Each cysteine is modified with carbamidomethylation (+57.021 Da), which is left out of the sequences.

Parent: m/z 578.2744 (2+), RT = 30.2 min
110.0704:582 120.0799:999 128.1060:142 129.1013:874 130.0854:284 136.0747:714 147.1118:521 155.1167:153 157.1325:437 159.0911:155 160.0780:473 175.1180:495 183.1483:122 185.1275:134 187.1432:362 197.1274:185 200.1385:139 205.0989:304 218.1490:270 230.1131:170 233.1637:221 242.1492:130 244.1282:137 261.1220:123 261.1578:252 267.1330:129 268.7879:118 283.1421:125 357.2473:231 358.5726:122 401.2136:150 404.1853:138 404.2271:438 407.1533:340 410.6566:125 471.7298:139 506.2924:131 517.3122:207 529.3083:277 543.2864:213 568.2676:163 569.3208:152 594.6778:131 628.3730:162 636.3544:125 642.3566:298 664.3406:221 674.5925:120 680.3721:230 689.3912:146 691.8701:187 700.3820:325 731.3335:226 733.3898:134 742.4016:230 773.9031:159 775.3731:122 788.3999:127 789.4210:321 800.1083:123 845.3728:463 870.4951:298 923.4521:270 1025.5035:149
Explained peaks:
129.1013 y1-H2O
130.0854 y1-NH3
136.0747 Y immonium
147.1118 y1
159.0911 W immonium
200.1385 y2-H2O
205.0989 a2
218.1490 y2
404.2271 y3
407.1533 int NEY
517.3122 y4
680.3721 y5
923.4521 y7
Matches:
1. MTNEYIWAK, 99%
Calculated monoisotopic mass: 1154.5430 Da; Mass error: -7.6 ppm; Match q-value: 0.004

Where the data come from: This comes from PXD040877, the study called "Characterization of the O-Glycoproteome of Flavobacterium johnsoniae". The material is from Flavobacterium johnsoniae UW101. Recorded for this sample: strain: UW101; material: soluble fraction; extract: SDS-PAGE gel bands, trypsin digest. The digestion used trypsin. Mass spectrometer: Orbitrap Fusion Lumos.